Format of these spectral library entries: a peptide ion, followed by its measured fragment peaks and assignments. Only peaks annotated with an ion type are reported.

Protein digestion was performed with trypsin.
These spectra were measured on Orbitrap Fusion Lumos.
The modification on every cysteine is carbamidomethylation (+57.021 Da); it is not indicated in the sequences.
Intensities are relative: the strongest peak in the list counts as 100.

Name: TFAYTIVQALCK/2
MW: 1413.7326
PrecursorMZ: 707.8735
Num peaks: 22
129.102 23 y1-H2O
130.086 9 y1-NH3
136.076 40 immonium Y
147.112 18 y1
197.128 13 internal TI-H2O
215.139 12 internal TI
221.128 100 a2
228.134 13 internal VQ
249.123 63 b2
265.118 8 internal YT
299.171 12 internal VQA
307.144 26 y2
320.160 29 b3
420.227 12 y3
491.263 24 y4
602.296 9 y5-NH3
619.318 19 y5
718.387 36 y6
831.473 23 y7
932.517 37 y8
1095.577 22 y9
1166.615 37 y10
Est. probability: 0.99

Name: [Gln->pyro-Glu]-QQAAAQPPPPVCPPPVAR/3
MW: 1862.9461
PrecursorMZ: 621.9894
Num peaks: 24
175.119 6 y1
195.112 5 internal PP
212.103 5 a2
240.097 12 b2
311.135 52 b3
354.177 6 a4
382.172 39 b4
391.232 6 internal PPPV
442.277 6 y4
453.210 19 b5
488.286 16 internal PPPPV
539.330 25 y5
551.265 4 internal PPPVC
581.269 6 b6
619.356 4 y6-NH3
636.383 80 y6
648.318 8 internal PPPPVC
678.319 4 b7
796.412 35 y7
895.475 7 y8
992.533 36 y9
1089.584 100 y10
1186.641 49 y11
1283.704 32 y12
Est. probability: 0.99